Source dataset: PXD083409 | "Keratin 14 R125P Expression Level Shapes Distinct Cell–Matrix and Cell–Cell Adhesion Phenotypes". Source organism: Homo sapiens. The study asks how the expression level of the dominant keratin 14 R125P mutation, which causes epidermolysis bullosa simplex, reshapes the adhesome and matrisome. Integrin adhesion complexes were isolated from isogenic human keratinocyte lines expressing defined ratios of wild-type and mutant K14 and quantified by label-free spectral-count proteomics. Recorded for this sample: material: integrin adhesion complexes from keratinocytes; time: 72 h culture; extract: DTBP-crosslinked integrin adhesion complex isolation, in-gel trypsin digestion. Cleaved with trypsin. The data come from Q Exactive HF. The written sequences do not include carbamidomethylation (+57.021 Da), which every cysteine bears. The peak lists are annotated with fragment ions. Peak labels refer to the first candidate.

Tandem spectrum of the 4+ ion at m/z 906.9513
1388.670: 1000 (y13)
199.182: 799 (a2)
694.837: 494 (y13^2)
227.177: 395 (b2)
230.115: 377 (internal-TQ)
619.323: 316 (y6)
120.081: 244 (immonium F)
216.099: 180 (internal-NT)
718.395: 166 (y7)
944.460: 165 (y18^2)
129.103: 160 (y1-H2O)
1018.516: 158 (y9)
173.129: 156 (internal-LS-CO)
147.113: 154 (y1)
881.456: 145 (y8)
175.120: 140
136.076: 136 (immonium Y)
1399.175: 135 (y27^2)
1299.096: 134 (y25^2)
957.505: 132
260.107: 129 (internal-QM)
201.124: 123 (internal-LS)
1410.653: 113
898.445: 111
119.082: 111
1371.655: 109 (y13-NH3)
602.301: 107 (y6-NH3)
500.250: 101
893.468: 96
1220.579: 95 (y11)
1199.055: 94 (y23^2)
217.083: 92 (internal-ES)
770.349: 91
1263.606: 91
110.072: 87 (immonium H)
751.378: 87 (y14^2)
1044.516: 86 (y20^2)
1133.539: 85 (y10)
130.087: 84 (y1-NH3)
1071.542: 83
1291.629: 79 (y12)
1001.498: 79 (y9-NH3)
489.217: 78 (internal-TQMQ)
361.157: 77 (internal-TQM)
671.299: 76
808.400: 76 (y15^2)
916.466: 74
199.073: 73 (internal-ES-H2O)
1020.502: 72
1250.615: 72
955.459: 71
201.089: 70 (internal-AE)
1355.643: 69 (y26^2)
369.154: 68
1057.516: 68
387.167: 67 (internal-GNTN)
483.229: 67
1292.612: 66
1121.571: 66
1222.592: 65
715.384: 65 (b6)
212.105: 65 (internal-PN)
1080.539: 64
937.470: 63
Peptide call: LITQMQLSLAESEASLGNTNIPASDHYVGPNGFK plus a sodium ion in place of a proton (+21.982 Da), site not determined
Chance of being right: 0.90
Protein: Laminin subunit gamma-2 (LAMC2, Q13753)
Location: 722-755
Species: Homo sapiens